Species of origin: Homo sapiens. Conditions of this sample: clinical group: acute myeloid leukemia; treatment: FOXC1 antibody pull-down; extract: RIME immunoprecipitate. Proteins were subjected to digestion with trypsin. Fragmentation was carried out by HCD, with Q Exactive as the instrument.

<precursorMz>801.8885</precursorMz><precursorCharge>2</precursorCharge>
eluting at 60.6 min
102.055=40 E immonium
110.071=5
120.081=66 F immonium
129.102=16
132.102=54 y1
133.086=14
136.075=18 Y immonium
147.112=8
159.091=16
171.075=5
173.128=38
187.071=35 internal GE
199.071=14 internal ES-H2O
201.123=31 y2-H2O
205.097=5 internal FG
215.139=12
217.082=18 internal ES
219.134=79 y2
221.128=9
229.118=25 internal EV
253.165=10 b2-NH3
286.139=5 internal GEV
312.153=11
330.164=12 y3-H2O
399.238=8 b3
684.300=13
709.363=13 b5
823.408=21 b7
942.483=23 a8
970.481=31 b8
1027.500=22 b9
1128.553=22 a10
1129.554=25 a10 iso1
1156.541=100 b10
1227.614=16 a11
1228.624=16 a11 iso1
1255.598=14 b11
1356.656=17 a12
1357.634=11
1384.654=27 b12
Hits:
1. IREYFGGFGEVESI 99%
Chemical formula: C74H107N17O23 | Monoisotopic mass: 1601.7726 Da | Intensity explained: 83% | From protein: Heterogeneous nuclear ribonucleoprotein D0 (HNRNPD, Q14103) | Protein's organism: Homo sapiens | Neutral mass: 1601.762 Da